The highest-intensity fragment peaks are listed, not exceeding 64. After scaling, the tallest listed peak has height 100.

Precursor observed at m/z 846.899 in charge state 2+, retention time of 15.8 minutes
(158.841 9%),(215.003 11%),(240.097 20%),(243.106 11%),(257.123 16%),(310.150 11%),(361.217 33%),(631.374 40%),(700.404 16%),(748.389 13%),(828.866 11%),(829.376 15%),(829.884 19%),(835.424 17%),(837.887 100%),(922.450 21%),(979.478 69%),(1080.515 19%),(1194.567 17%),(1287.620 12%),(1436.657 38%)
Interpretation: QQAGNNTGSSGSSGVSVR (0.90)
Modifications: none
Formula: C64H109N25O29
Theoretical neutral mass: 1691.7823 Da
Cleavages seen: 8 of 17
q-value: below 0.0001
From protein: FAM21/CAPZIP domain-containing protein (A0A7M7T679)
Location: 582-599
Organism: Nasonia vitripennis
Residues whose order the peaks leave open: A3-N5, G11-V15, S16-R18
Explained peaks: y3 (361.217); y8 (748.389); y9 (835.424); y10 (922.450); y11 (979.478); y12 (1080.515); y13 (1194.567); y16 (1436.657); b2 (257.123); b2-17 (240.097); b3-18 (310.150); prec-18^2 (837.887); int. AGN (243.106)

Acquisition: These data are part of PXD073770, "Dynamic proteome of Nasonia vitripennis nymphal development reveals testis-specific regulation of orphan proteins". The sample was prepared from Nasonia vitripennis. The proteins had been digested by trypsin. MS instrument: Q Exactive HF.